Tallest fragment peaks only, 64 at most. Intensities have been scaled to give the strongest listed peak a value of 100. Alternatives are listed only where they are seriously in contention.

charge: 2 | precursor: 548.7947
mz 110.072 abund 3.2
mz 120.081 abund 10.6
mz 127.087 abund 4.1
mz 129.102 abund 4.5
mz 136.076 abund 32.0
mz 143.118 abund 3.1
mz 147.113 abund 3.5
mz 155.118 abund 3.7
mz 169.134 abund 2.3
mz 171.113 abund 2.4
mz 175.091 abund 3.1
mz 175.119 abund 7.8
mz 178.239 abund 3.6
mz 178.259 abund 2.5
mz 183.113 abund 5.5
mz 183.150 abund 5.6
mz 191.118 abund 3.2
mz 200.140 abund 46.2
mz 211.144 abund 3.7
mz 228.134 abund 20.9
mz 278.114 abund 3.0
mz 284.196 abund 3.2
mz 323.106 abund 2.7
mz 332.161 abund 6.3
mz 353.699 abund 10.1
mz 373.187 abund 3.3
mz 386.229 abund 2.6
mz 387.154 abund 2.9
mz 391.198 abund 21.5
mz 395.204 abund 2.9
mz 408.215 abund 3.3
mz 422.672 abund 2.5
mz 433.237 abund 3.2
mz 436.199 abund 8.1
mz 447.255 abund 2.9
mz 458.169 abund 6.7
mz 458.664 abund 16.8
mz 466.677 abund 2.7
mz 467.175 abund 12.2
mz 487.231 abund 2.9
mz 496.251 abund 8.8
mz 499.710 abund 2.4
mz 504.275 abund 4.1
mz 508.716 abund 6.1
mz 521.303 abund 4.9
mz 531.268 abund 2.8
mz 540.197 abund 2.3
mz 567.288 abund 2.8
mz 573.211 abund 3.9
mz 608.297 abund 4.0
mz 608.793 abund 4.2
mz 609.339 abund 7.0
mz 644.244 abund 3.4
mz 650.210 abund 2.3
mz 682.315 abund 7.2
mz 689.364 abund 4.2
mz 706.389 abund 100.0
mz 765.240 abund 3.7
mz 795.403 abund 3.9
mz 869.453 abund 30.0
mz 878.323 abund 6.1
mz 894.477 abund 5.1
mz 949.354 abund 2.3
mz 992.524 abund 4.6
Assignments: 136.076 is Imm-Y, 175.119 is y1, 183.150 is PL-28 internal, 200.140 is a2, 211.144 is PL internal, 228.134 is b2, 353.699 is y6(2+), 373.187 is b3-18, 391.198 is b3, 395.204 is y3, 496.251 is y4, 609.339 is y5, 689.364 is y6-17, 706.389 is y6, 869.453 is y7
Likeliest peptide: NLYPLTYGR, probability 99%
PTMs: none
Elemental formula: C51H77N13O14
Monoisotopic mass: 1095.5713 Da
Mass error: +3.2 ppm
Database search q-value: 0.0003
Observed mass: 1095.575 Da
Residues the ladder does not order: N1-L2, Y7-G8

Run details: The material is from Moorella thermoacetica ATCC 39073. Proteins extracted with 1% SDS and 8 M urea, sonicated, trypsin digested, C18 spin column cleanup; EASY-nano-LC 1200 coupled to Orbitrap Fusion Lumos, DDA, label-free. Sample conditions: strain: ATCC 39073. Proteins were cut into peptides with trypsin. Tandem mass spectra were obtained on Orbitrap Fusion Lumos by means of HCD fragmentation.